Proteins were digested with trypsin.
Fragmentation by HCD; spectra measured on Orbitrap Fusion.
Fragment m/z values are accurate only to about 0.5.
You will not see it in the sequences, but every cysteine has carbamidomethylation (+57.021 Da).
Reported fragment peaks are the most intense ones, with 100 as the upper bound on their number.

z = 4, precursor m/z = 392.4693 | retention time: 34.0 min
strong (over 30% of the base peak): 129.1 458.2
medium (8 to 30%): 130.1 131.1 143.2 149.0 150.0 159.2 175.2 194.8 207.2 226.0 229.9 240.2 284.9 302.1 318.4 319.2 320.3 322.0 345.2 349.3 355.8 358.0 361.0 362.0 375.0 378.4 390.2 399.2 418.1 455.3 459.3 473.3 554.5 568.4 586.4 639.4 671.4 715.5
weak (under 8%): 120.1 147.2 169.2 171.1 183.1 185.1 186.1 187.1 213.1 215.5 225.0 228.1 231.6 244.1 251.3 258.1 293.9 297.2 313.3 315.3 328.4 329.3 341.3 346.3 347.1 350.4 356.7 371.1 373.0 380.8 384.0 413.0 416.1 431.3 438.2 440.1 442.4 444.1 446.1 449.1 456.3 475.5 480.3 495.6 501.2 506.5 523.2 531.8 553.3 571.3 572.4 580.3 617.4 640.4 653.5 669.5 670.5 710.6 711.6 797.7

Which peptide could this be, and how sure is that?
GLDKASVVSAAIHGNK (prob. 0.99)

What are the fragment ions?
147.2 y1 +K
318.4 y3 +GN
455.3 y4 +H
568.4 y5 +I
284.9 y5^2
639.4 y6 +A
320.3 y6^2
710.6 y7 +A
399.2 y8^2 +S
171.1 b2 +GL
671.4 b7
129.1 y1-18
143.2 a2
355.8 y7^2 or y11-18^3
456.3 y4+i
640.4 y6+i

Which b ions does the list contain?
b2 and b7.

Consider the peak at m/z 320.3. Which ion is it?
Ion y6^2 is the peak at m/z 320.3: the last 6 residues (AIHGNK), charge 2+.